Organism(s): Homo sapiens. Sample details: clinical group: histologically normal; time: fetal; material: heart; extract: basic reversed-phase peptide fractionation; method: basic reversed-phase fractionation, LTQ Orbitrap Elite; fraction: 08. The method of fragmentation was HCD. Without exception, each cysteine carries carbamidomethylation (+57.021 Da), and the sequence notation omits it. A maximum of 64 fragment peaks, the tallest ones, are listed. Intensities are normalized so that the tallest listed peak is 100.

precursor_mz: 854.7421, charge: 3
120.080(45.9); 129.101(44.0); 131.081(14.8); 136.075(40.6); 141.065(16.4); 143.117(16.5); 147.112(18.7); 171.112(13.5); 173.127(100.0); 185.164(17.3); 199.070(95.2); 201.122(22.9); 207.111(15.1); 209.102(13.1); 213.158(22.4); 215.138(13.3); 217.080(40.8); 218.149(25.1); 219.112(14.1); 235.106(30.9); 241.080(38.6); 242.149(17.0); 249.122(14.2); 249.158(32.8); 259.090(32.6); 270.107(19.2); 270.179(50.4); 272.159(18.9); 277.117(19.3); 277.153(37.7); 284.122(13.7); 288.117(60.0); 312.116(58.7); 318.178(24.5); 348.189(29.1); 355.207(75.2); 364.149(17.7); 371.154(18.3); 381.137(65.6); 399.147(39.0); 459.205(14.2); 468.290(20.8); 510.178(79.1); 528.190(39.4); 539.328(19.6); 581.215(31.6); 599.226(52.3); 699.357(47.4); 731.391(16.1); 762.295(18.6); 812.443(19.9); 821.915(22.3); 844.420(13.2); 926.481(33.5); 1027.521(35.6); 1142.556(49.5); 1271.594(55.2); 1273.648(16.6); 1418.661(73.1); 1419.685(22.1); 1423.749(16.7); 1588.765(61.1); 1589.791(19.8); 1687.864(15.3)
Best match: (pyro)-QEASEAYLVGLFEDTNLCAIHAK (0.99)
Formula: C113H172N28O38S; Monoisotopic mass: 2561.2108 Da; Explained intensity: 82%; Neutral mass: 2561.204 Da; Order not fixed by the main ion series: Q1-E2, G10-L11
Peak annotations: 120.080 -> imm. F; 129.101 -> y(1)-H2O; 136.075 -> imm. Y; 143.117 -> int. GL-CO; 147.112 -> y(1); 171.112 -> int. GL; 185.164 -> int. LV-CO; 199.070 -> int. SE-H2O; 201.122 -> y(2)-NH3; 207.111 -> int. AY-CO; 209.102 -> int. HA; 213.158 -> int. LV; 217.080 -> int. SE; 218.149 -> y(2); 235.106 -> int. AY; 241.080 -> b(2); 249.122 -> int. FE-CO; 249.158 -> int. YL-CO; 270.107 -> int. EAS-H2O; 270.179 -> int. LVG; 277.117 -> int. FE; 277.153 -> int. YL; 284.122 -> a(3); 288.117 -> int. EAS; 312.116 -> b(3); 318.178 -> int. GLF; 348.189 -> int. AYL; 355.207 -> y(3); 364.149 -> int. EAY; 371.154 -> a(4); 381.137 -> b(4)-H2O; 399.147 -> b(4); 468.290 -> y(4); 510.178 -> b(5)-H2O; 528.190 -> b(5); 539.328 -> y(5); 581.215 -> b(6)-H2O; 599.226 -> b(6); 699.357 -> y(6); 762.295 -> b(7); 812.443 -> y(7); 844.420 -> y(15)++; 926.481 -> y(8); 1027.521 -> y(9); 1142.556 -> y(10); 1271.594 -> y(11); 1418.661 -> y(12); 1588.765 -> y(14)